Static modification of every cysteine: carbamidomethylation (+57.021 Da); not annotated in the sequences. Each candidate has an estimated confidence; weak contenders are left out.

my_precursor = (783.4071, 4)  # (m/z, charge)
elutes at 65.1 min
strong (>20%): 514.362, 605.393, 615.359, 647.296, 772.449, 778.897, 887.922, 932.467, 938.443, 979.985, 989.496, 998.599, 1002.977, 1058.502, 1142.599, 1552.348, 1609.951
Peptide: RVQLQFLLQETSEEAESPLPTFHFQR (confidence 0.90)
Mods: none; Calculated monoisotopic mass: 3129.5883 Da; Intensity explained: 61%; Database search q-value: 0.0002; From protein: Laminin subunit gamma-3 (Lamc3, Q9R0B6); Species: Mus musculus; Measured neutral mass: 3129.599 Da; Order not shown by the fragments: R1-F6, S12-S17, P18-L19, P20-R26
Labelled peaks: 932.47 (y7), 1142.60 (y9), 887.92 (y15(2+)), 938.44 (y16(2+)), 1002.98 (y17(2+)), 772.45 (b6), 998.60 (b8), 1058.50 (y18-NH3(2+)), 778.90 (precursor-H2O(4+))

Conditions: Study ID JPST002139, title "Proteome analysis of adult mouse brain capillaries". Sample from Mus musculus. Conditions of this sample: time: adult. Proteins were cut into peptides with trypsin. Run on TripleTOF 5600.